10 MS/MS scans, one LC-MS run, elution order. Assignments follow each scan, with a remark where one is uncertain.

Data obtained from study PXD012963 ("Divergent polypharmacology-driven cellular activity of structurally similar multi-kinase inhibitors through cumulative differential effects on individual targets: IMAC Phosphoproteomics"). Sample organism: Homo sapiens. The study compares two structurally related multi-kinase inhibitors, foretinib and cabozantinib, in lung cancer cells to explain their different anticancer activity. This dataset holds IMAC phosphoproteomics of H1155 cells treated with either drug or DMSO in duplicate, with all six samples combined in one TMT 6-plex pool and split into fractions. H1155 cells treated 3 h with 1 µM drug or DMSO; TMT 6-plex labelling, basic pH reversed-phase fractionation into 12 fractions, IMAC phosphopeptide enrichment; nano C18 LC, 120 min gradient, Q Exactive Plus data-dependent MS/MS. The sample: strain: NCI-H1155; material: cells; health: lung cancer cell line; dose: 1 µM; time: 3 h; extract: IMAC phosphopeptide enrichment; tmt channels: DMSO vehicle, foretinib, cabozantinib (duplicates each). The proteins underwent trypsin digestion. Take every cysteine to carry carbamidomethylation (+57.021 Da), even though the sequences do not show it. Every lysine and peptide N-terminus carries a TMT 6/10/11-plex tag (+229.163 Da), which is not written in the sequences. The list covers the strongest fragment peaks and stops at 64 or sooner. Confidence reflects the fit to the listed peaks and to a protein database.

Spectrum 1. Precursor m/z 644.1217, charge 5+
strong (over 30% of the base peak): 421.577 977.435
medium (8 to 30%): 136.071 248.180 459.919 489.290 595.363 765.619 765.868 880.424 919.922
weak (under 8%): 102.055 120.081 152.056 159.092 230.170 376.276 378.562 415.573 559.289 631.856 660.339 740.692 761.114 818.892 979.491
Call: EEATYGVWAERDSDDERPSFGGKR with an M+1 precursor
Certainty: fairly confident, 90%
Competing matches: -
Modified residues: only the fixed ones
Chemical formula: C133[13C]8H213N37[15N]2O47
Calculated mass: 3214.5685 Da
From protein: Tuftelin-interacting protein 11 (TFIP11, Q9UBB9)
Fragment assignments: imm E at 102.055 | imm F at 120.081 | imm W at 159.092 | intact tag at 230.170 | y8+++ at 378.562 | y9+++ at 421.577 | y10+++ at 459.919 | y7++ at 489.290 | b3 at 559.289 | y9++ at 631.856 | b4 at 660.339 | b12++ at 818.892 | b6 at 880.424 | b14++ at 919.922 | b15++ at 977.435 | b7 at 979.491

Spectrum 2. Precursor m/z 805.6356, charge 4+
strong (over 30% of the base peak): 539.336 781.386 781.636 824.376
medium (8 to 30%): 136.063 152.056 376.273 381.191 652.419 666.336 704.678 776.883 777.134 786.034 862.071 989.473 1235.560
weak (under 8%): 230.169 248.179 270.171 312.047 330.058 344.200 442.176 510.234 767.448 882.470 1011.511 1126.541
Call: ERM[+15.9949]DEEQKLY[+79.9663]TDDEDDIYK with an M+1 precursor
Certainty: tentative, 50%
Competing matches: ERM[+15.9949]DEEQKLYT[+79.9663]DDEDDIYK with an M+1 precursor (tentative, 40%)
Positional isomers that this scan does not fully resolve.
From protein: Secretogranin-2 (SCG2, P13521)
Fragment assignments (top candidate): intact tag at 230.169 | y2++ at 270.171 | y1 at 376.273 | y2 at 539.336 | y3 at 652.419 | y4 at 767.448 | y5 at 882.470 | b11++ at 989.473 | y6 at 1011.511 | y7 at 1126.541

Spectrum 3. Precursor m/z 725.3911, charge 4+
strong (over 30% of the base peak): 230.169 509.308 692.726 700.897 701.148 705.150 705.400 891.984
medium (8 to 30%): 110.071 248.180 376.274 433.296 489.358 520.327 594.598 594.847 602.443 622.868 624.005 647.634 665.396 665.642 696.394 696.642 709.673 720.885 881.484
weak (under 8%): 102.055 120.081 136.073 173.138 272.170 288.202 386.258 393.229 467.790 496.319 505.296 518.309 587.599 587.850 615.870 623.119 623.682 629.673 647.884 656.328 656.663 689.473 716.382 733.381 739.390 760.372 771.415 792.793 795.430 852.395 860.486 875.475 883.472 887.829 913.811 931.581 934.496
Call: YSPKT[+79.9663]PPRWAEDQNSLLK with an M+1 precursor
Certainty: leaning, 75%
Competing matches: YS[+79.9663]PKTPPRWAEDQNSLLK with an M+1 precursor (doubtful, 10%); another sequence or form (doubtful, 15%)
Positional isomers that this scan does not fully resolve.
Fragment assignments (top candidate): imm E at 102.055 | imm Y at 136.073 | intact tag at 230.169 | y1 at 376.274 | b1 at 393.229 | b4++ at 467.790 | y2 at 489.358 | b5-H3PO4++ at 509.308 | y3 at 602.443 | b12+++ at 656.328 | b12+++ isotope at 656.663 | y4 at 689.473 | prec-NH3++++ at 720.885 | int(PKT[+79.9663]P) at 733.381 | y13-NH3++ at 883.472 | y13++ at 891.984 | y6 at 931.581

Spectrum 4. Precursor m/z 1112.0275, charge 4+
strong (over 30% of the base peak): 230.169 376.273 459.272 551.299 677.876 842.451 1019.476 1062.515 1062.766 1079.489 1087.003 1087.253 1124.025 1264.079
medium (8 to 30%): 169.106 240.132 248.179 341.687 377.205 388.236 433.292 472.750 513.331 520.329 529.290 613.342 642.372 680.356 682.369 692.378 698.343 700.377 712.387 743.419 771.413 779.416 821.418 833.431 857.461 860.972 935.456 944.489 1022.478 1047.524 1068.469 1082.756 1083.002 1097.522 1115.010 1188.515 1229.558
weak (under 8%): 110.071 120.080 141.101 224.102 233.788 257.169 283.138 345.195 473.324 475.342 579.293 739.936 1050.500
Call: DSFIENSSSNCTSGSSKPNS[+79.9663]PSIS[+79.9663]PSILSNTEHK with an M+2 precursor
Certainty: leaning, 65%
Competing matches: DSFIENSS[+79.9663]SNCTSGSSKPNSPSIS[+79.9663]PSILSNTEHK with an M+2 precursor (doubtful, 10%); DSFIENSSS[+79.9663]NCTSGSSKPNSPSIS[+79.9663]PSILSNTEHK with an M+2 precursor (doubtful, 5%); another sequence or form (doubtful, 20%)
Positional isomers that this scan does not fully resolve.
Fragment assignments (top candidate): imm H at 110.071 | imm F at 120.080 | intact tag at 230.169 | y2++ at 257.169 | b1 at 345.195 | y1 at 376.273 | y6++ at 472.750 | y2 at 513.331 | y7++ at 529.290 | a3 at 551.299 | b3 at 579.293 | y3 at 642.372 | y10++ at 677.876 | b4 at 692.378 | y11-H3PO4++ at 712.387 | y4 at 743.419 | b5 at 821.418 | y5 at 857.461 | y14-H3PO4++ at 860.972 | b6 at 935.456 | y6 at 944.489 | b17-H2O++ at 1115.010 | b17++ at 1124.025 | b20-H3PO4++ at 1264.079

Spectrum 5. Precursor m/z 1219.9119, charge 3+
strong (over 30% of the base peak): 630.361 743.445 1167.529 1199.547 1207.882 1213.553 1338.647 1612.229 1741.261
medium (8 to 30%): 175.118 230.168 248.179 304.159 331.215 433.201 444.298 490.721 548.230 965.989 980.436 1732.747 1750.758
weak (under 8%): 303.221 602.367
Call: TLGEIPTYGLAGNREEQEELMDFERDEER with an M+2 precursor
Certainty: leaning, 80%
Competing matches: another sequence or form (doubtful, 20%)
Fragment assignments: y1 at 175.118 | intact tag at 230.168 | a1 at 303.221 | y2 at 304.159 | b1 at 331.215 | y3 at 433.201 | b2 at 444.298 | y7++ at 490.721 | y4 at 548.230 | a4 at 602.367 | b4 at 630.361 | b5 at 743.445 | y7 at 980.436 | b22++ at 1338.647

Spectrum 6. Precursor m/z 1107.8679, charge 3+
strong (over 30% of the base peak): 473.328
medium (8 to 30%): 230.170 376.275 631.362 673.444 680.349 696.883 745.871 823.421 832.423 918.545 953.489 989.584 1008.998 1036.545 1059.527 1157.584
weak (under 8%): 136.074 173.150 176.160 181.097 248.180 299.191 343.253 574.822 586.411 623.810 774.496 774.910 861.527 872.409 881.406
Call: S[+79.9663]FSKEELMSS[+79.9663]DLEETAGSTSIPK with an M+1 precursor
Certainty: tentative, 50%
Competing matches: S[+79.9663]FSKEELMS[+79.9663]SDLEETAGSTSIPK with an M+1 precursor (doubtful, 30%); SFS[+79.9663]KEELMSS[+79.9663]DLEETAGSTSIPK with an M+1 precursor (doubtful, 10%); SFS[+79.9663]KEELMS[+79.9663]SDLEETAGSTSIPK with an M+1 precursor (doubtful, 5%)
Positional isomers that this scan does not fully resolve.
From protein: Nucleolar protein 56 (NOP56, O00567)
Fragment assignments (top candidate): intact tag at 230.170 | y1 at 376.275 | y2 at 473.328 | b6-H3PO4++ at 574.822 | y3 at 586.411 | b6++ at 623.810 | b7-H3PO4++ at 631.362 | y4 at 673.444 | b7++ at 680.349 | b8-H3PO4++ at 696.883 | b8++ at 745.871 | y5 at 774.496 | y14-H3PO4++ at 823.421 | y6 at 861.527 | y14++ at 872.409 | b11-H3PO4++ at 881.406 | y7 at 918.545 | y8 at 989.584

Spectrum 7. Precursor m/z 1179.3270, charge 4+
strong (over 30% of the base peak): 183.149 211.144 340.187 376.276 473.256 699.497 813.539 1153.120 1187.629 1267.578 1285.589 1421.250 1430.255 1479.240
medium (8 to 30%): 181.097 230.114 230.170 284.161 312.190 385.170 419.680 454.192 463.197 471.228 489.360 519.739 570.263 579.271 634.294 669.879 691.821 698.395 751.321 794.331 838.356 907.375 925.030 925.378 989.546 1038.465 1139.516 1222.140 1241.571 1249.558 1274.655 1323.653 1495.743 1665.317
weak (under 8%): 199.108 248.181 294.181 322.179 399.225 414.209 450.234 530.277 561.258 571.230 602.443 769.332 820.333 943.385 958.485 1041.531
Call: SSS[+79.9663]PTS[+79.9663]SLTQPIEMPTLSSSPTEERPTVGPGQQDNPLLK with an M+2 precursor
Certainty: doubtful, 35%
Competing matches: SS[+79.9663]SPTS[+79.9663]SLTQPIEMPTLSSSPTEERPTVGPGQQDNPLLK with an M+2 precursor (doubtful, 15%); S[+79.9663]SSPTS[+79.9663]SLTQPIEMPTLSSSPTEERPTVGPGQQDNPLLK with an M+2 precursor (doubtful, 15%); SSS[+79.9663]PTSSLTQPIEMPTLSSS[+79.9663]PTEERPTVGPGQQDNPLLK with an M+2 precursor (doubtful, 10%); another sequence or form (doubtful, 25%)
Positional isomers that this scan does not fully resolve.
Fragment assignments (top candidate): int(PT-H2O) at 181.097 | int(PI-CO) at 183.149 | int(PT) at 199.108 | int(PI) at 211.144 | int(TQ) at 230.114 | intact tag at 230.170 | int(PTL-H2O) at 294.181 | int(PTL) at 312.190 | int(PIE-H2O) at 322.179 | int(PIE) at 340.187 | y1 at 376.276 | int(PTLS) at 399.225 | int(PIEM) at 471.228 | b3-H3PO4 at 473.256 | y2 at 489.360 | b3 at 571.230 | y3 at 602.443 | y10++ at 669.879 | y11++ at 698.395 | y4 at 699.497 | b5-H2O at 751.321 | b5 at 769.332 | y5 at 813.539 | b6-H3PO4 at 838.356 | y15++ at 925.030 | b7-H3PO4 at 925.378 | y16++ at 989.546 | b8-H3PO4 at 1038.465 | b9-H3PO4 at 1139.516 | y19++ at 1153.120 | y20-H2O++ at 1187.629 | b10-H3PO4 at 1267.578 | y22-H2O++ at 1274.655 | y25-H2O++ at 1430.255

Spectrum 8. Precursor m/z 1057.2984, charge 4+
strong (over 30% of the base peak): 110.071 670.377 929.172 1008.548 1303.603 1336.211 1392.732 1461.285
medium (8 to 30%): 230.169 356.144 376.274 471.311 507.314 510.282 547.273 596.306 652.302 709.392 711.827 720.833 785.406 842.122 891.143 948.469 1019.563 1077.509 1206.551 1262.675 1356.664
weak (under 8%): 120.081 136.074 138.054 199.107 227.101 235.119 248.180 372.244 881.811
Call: MADKDGDLIATKEEFTAFLHPEEYDYMK with an M+2 precursor
Certainty: confident, 99%
Competing matches: -
Modified residues: only the fixed ones
Chemical formula: C180[13C]16H299N37[15N]4O57S2
Calculated mass: 4223.1618 Da
From protein: Calumenin (CALU, O43852)
Fragment assignments: imm H at 110.071 | imm F at 120.081 | imm Y at 136.074 | int(PE-CO) at 199.107 | int(PE) at 227.101 | intact tag at 230.169 | int(HP) at 235.119 | int(PEE) at 356.144 | y1 at 376.274 | y2 at 507.314 | b5++ at 510.282 | b3 at 547.273 | b7++ at 596.306 | y8++ at 652.302 | y3 at 670.377 | b9++ at 709.392 | y9-H2O++ at 711.827 | y9++ at 720.833 | y4 at 785.406 | b17+++ at 842.122 | b18+++ at 891.143 | y5 at 948.469 | b5 at 1019.563 | y6 at 1077.509 | y7 at 1206.551 | b17++ at 1262.675 | y8 at 1303.603 | b18++ at 1336.211 | b20++ at 1461.285

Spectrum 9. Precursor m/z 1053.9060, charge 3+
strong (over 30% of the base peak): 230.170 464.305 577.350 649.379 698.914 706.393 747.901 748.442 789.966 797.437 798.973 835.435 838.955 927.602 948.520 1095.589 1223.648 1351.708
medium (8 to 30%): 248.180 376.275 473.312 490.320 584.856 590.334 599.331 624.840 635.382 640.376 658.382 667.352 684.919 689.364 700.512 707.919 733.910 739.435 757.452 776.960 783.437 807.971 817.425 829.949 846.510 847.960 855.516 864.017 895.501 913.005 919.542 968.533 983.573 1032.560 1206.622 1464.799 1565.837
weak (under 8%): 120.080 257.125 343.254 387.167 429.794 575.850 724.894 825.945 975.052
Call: IKTGS[+79.9663]PGSEVVTLQQFLEESNK with an M+1 precursor
Certainty: fairly confident, 95%
Competing matches: -
Modified residues: phosphorylation on S5
Chemical formula: C128[13C]12H232N30[15N]3O46P
Calculated mass: 3157.6880 Da
From protein: Girdin (CCDC88A, Q3V6T2)
Fragment assignments: imm F at 120.080 | intact tag at 230.170 | int(QQ) at 257.125 | b1 at 343.254 | y1 at 376.275 | b4++ at 429.794 | b5-H3PO4++ at 464.305 | y2 at 490.320 | y3 at 577.350 | b8-H3PO4++ at 584.856 | b7++ at 590.334 | b8-H2O++ at 624.840 | b9-H3PO4++ at 649.379 | y9-H2O++ at 667.352 | y4-NH3 at 689.364 | b10-H3PO4++ at 698.914 | b2 at 700.512 | y4 at 706.393 | b10++ at 747.901 | b11-H3PO4++ at 748.442 | b11++ at 797.437 | b12-H3PO4++ at 798.973 | y5-H2O at 817.425 | y5 at 835.435 | b12-H2O++ at 838.955 | b12++ at 847.960 | b13-H3PO4++ at 855.516 | b13-H2O++ at 895.501 | b14-H3PO4++ at 919.542 | b5-H3PO4 at 927.602 | y6 at 948.520 | b14++ at 968.533 | b15-H3PO4++ at 983.573 | b15++ at 1032.560 | y7 at 1095.589 | y8-NH3 at 1206.622 | y8 at 1223.648 | y9 at 1351.708 | y10 at 1464.799 | y11 at 1565.837

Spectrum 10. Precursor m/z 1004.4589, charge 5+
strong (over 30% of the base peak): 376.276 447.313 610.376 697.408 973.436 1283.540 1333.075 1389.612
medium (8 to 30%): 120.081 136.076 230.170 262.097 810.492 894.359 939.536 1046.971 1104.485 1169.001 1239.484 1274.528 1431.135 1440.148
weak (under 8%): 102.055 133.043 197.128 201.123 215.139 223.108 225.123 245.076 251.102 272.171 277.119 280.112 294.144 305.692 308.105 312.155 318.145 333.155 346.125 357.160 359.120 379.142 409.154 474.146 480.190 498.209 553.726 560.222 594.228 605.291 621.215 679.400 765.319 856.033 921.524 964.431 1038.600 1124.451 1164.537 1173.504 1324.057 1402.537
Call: TCNCETEDYGEKFDENDVITCFANFESDEVELSYAK with an M+2 precursor
Certainty: leaning, 80%
Competing matches: TCNCETEDYGEKFDENDVITCFAN[+0.9840]FESDEVELSYAK with an M+1 precursor (doubtful, 15%)
A deamidated peptide is hard to tell from a heavier isotope of the unmodified one.
From protein: Heterogeneous nuclear ribonucleoprotein U (HNRNPU, Q00839)
Fragment assignments (top candidate): imm E at 102.055 | imm F at 120.081 | imm C(cam) at 133.043 | imm Y at 136.076 | int(IT-H2O) at 197.128 | int(LS) at 201.123 | int(IT) at 215.139 | int(SY-CO) at 223.108 | intact tag at 230.170 | int(ED) at 245.076 | int(SY) at 251.102 | int(FE) at 277.119 | int(CF-CO) at 280.112 | y3++ at 305.692 | int(CF) at 308.105 | int(FAN) at 333.155 | int(TED) at 346.125 | int(DEN) at 359.120 | y1 at 376.276 | int(CFA) at 379.142 | int(TCF) at 409.154 | y2 at 447.313 | int(DEND) at 474.146 | int(TCFA) at 480.190 | b3 at 605.291 | y3 at 610.376 | y4-H2O at 679.400 | y4 at 697.408 | b4 at 765.319 | y5 at 810.492 | b5 at 894.359 | y6-H2O at 921.524 | y6 at 939.536 | b12-H2O++ at 964.431 | b12++ at 973.436 | y7 at 1038.600 | b13++ at 1046.971 | b14++ at 1104.485 | b7 at 1124.451 | b15++ at 1169.001 | b8 at 1239.484 | b17-H2O++ at 1274.528 | b17++ at 1283.540 | b18-H2O++ at 1324.057 | b18++ at 1333.075 | b19++ at 1389.612 | b9 at 1402.537 | b20-H2O++ at 1431.135 | b20++ at 1440.148